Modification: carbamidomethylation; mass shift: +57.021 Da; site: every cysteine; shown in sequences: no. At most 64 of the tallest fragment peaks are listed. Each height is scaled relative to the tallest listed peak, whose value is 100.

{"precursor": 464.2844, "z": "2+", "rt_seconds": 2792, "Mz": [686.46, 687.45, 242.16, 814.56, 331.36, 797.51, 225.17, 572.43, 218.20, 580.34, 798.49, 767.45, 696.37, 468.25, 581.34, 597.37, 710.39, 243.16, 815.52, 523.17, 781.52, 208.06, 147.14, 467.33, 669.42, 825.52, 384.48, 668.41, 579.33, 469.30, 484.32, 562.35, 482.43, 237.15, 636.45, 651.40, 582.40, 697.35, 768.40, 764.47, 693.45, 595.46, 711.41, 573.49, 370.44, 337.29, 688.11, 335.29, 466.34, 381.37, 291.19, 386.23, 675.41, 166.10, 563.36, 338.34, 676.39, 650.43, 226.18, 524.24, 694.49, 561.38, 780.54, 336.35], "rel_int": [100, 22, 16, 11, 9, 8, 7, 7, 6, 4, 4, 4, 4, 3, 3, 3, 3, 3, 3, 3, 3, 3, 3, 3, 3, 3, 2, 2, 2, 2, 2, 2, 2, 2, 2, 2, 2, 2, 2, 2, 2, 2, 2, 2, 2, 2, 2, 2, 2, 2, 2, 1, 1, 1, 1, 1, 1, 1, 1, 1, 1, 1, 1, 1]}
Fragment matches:
- 147.14: y1
- 218.20: y2
- 225.17: b2-NH3
- 242.16: b2
- 331.36: y3
- 467.33: b4-NH3
- 484.32: b4
- 572.43: y5
- 573.49: y5 isotope
- 579.33: b5-H2O
- 580.34: b5-NH3
- 597.37: b5
- 668.41: y6-H2O
- 669.42: y6-NH3
- 686.46: y6
- 687.45: y6 isotope
- 710.39: b6
- 711.41: b6 isotope
- 781.52: b7
- 797.51: y7-NH3
- 798.49: y7-NH3 isotope
- 814.56: y7
- 815.52: y7 isotope
Proposed sequence: IQNQILAK, 0.99
Modifications: none; Calculated mass: 926.5549 Da; Error: -0.7 ppm; Matched intensity: 74%; Source protein: Adventurous gliding motility protein U (agmU, Q6MMZ1); Location: 764-771; Observed mass: 926.554 Da; Order not fixed by the main ion series: none

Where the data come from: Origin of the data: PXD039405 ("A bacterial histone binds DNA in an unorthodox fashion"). Recorded for this sample: organism: Bdellovibrio bacteriovorus; material: cells; extract: sucrose gradient top fraction (soluble cytosolic proteins); method: LTQ Orbitrap Velos, CID, 120 min stepped gradient. Enzyme used for proteolysis: trypsin. For these spectra the fragmentation method was CID. Fragment m/z values are accurate only to about 0.5.